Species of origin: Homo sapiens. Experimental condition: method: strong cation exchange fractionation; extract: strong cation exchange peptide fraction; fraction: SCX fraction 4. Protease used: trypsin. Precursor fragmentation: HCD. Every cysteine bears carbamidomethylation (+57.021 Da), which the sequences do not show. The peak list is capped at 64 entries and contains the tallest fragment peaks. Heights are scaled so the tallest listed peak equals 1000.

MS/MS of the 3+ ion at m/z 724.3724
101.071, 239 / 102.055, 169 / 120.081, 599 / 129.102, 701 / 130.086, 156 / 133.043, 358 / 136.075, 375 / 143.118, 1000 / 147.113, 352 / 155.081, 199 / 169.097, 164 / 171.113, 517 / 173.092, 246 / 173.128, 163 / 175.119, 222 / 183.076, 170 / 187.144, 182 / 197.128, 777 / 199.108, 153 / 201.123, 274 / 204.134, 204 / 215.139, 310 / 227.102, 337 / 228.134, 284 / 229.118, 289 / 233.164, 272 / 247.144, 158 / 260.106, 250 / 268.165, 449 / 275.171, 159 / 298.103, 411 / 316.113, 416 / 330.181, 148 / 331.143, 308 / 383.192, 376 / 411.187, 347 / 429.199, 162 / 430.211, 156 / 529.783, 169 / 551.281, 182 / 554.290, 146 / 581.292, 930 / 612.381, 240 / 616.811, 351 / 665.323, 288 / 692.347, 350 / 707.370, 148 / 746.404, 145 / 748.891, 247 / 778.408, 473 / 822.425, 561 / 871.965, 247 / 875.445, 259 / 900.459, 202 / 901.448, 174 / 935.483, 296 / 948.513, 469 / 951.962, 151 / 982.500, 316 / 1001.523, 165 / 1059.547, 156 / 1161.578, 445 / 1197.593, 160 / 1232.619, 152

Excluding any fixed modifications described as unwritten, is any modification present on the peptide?
The answer is no.

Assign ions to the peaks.
102.06 is a(1)+ | 120.08 is Imm-F | 129.10 is y(1)-H2O+ | 130.09 is y(1)-NH3+ | 136.08 is Imm-Y | 147.11 is y(1)+ | 173.09 is a(2)+ | 183.08 is b(2)-H2O+ | 204.13 is y(2)+ | 298.10 is b(3)-H2O+ | 316.11 is b(3)+ | 411.19 is b(4)-H2O+ | 429.20 is b(4)+ | 692.35 is y(13)++ | 748.89 is y(14)++ | 822.43 is y(15)++ | 871.97 is y(16)++ | 875.45 is b(8)+ | 982.50 is y(9)+ | 1197.59 is y(11)+

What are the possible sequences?
EADLVFISVNTPTKTYGMGK (confidence 99%)
Probably mixed in: LTAPELDIDANFK (2+), giving 215.14 is b(2)+ | 707.37 is y(6)+ | 935.48 is y(8)+ | 1161.58 is y(10)+ | 1232.62 is y(11)+